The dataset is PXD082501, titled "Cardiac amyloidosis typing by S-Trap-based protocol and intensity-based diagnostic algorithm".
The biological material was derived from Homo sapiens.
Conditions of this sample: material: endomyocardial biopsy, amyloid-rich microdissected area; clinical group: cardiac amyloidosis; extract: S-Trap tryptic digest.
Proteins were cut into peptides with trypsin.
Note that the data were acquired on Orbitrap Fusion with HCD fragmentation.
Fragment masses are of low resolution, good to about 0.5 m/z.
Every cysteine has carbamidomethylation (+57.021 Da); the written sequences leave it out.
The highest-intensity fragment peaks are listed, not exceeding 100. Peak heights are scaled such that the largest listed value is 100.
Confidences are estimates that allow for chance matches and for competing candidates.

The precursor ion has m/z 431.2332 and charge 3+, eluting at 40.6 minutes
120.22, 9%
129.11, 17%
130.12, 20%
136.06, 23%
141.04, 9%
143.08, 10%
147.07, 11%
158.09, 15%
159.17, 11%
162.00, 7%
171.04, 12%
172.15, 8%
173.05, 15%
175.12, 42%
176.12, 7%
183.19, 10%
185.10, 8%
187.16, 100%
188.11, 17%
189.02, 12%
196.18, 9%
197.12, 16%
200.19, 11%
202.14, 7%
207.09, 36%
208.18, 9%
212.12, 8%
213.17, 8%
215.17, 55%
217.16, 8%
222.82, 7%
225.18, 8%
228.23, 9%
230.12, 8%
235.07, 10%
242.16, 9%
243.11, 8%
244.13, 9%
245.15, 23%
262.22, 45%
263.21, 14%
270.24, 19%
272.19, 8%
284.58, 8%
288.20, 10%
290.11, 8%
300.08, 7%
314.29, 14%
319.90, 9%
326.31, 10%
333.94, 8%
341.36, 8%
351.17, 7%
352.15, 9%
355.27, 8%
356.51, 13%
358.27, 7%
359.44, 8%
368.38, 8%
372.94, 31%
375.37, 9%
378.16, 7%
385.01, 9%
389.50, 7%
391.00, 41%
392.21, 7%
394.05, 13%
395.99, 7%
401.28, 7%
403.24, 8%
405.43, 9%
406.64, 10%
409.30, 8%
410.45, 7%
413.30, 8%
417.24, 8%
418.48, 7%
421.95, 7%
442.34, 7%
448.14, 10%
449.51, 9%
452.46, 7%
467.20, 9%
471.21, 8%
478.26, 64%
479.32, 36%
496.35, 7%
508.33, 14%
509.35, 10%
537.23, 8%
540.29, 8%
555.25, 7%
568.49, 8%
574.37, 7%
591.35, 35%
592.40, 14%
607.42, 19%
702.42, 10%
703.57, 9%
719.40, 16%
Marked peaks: 175.12 y1 +R; 262.22 y2 +S; 478.26 y4 +SE; 591.35 y5 +I; 719.40 y6 +Q; 215.17 b2 +TI; 314.29 b3 +V; 401.28 b4 +S; 244.13 y2-H2O; 245.15 y2-NH3; 197.12 b2-H2O; 187.16 a2; 592.40 y5 isotope
Peptide: TIVSTAQISESR
Confidence in the match: very strong
Competing matches: none found
Modified residues: none
Formula: C53H94N16O21
Explained intensity: 32%
Organism: Homo sapiens
Precursor neutral mass: 1290.678 Da